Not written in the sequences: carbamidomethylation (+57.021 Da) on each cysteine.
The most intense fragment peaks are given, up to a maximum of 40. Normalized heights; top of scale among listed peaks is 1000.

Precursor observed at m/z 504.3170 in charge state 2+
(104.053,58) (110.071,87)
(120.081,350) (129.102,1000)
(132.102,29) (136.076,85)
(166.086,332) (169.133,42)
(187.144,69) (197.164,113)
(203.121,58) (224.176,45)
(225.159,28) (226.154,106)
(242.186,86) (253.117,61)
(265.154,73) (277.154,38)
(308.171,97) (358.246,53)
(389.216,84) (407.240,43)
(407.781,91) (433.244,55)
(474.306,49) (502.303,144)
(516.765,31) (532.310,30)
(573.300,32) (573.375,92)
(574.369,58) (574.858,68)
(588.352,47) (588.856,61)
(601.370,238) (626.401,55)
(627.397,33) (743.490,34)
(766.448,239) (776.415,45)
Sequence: KIPKYIVF 0.90
Share of listed intensity explained: 39% | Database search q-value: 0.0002 | Protein match: Medium-chain acyl-CoA ligase ACSF2, mitochondrial (ACSF2, Q96CM8) | Neutral mass: 1006.619 Da
Assigned peaks: {"imm F": 120.08, "imm Y": 136.08, "y1": 166.09, "b2-H2O": 224.18, "b2-NH3": 225.16, "b2": 242.19, "y2": 265.15, "int(PKY)": 389.22, "int(IPKY)": 502.30, "int(PKYIV)": 601.37, "y6": 766.45}

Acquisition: The sample was obtained from Homo sapiens. Sample details: material: prefrontal cortex, sarkosyl-insoluble filament extract; clinical group: FTLD-TDP type C; extract: sarkosyl-insoluble, chymotrypsin digest; fraction: 4. Proteolysis: chymotrypsin. The instrument was Q Exactive Plus, and the fragmentation method was HCD.